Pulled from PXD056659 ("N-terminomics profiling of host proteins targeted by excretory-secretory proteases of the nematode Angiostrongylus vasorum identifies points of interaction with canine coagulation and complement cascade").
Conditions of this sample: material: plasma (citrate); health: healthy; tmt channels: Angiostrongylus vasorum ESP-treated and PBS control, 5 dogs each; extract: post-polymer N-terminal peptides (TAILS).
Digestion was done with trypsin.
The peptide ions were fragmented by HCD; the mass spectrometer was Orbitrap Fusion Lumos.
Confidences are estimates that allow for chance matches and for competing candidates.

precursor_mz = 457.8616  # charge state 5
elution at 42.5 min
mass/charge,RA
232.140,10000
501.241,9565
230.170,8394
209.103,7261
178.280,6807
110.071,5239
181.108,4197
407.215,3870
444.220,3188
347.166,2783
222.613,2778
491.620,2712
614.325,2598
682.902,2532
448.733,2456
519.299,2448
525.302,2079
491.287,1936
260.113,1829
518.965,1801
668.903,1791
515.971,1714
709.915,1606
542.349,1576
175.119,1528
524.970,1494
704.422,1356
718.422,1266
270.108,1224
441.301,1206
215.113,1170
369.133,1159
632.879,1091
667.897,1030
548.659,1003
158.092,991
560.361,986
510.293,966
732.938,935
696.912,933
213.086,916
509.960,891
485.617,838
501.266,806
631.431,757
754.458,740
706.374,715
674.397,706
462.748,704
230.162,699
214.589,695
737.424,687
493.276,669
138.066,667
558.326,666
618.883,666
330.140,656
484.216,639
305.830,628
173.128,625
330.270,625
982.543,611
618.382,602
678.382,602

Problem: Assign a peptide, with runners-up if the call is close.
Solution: HAC(cam)SK(tmt)TVTK(tmt)TVIGPDGR - firm

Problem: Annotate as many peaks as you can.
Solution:
H immonium: 110.071
y1-NH3: 158.092
y1: 175.119
a2: 181.108
b2: 209.103
internal PD: 213.086
y2-NH3: 215.113
y4++: 222.613
whole tag: 230.170
y2: 232.140
internal GPD: 270.108
y3-NH3: 330.140
y3: 347.166
b3: 369.133
b5++: 407.215
y4: 444.220
b6-H2O++: 448.733
y5-NH3: 484.216
b9+++: 491.287
y12+++: 491.620
y5: 501.241
b10+++: 524.970
b10+++ 13C: 525.302
internal TK(tmt)T-H2O: 542.349
internal TK(tmt)T: 560.361
y6: 614.325
internal C(cam)SK(tmt)T: 706.374

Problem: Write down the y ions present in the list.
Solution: y1, y2, y3, y4, y5, y6 and y12.